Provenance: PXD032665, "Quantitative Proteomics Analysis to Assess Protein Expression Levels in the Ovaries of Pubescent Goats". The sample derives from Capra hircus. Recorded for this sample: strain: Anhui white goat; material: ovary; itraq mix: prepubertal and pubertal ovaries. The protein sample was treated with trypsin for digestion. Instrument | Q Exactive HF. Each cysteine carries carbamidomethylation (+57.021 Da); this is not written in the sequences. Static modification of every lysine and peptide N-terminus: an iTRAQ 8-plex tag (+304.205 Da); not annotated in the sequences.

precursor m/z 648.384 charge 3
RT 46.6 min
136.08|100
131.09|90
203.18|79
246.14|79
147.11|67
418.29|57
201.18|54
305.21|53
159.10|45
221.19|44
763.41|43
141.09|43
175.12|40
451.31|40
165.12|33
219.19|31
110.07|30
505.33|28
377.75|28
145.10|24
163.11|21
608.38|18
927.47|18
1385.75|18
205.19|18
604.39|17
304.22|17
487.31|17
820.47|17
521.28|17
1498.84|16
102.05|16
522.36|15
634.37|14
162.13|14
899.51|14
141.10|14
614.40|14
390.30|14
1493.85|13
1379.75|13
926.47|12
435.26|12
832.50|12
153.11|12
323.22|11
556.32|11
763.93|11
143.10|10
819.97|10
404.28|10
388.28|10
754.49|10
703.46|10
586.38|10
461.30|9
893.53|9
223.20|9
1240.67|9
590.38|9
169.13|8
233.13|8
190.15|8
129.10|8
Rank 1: ISVVELEDFKR, firm, 99%
Mods: only the fixed ones; Elemental formula: C74[13C]14H147N21[15N]2O25; Stretches of unproven order: L6-E7, F9-K10
Marked peaks: 175.12 -> y(1), 754.49 -> y(3), 377.75 -> y(3)++, 435.26 -> y(4)++, 556.32 -> y(6)++, 1240.67 -> y(7), 418.29 -> b(1), 505.33 -> b(2), 604.39 -> b(3), 703.46 -> b(4), 832.50 -> b(5), 487.31 -> b(2)-H2O, 586.38 -> b(3)-H2O, 390.30 -> a(1), 102.05 -> immonium E, 305.21 -> intact tag